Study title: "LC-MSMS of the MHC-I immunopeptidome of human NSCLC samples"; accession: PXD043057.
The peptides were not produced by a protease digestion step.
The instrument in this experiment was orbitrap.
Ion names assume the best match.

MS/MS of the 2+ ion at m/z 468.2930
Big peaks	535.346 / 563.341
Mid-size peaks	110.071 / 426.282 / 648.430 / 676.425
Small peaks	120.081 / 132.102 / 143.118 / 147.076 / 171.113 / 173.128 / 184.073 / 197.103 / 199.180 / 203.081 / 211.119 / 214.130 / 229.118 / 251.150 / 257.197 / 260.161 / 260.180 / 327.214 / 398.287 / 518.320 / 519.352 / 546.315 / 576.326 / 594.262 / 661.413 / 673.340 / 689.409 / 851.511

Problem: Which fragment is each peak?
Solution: 147.076 y2 +GA | 260.161 y3 +I | 214.130 b2 +GR | 327.214 b3 +L | 426.282 b4 +V | 563.341 b5 +H | 676.425 b6 +I | 197.103 b2-NH3 | 546.315 b5-NH3 | 398.287 a4 | 535.346 a5 | 648.430 a6 | 143.118 internal IG-CO | 171.113 internal IG | 251.150 internal HI | 110.071 imm H

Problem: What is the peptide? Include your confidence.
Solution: GRLVHIIGA (99%)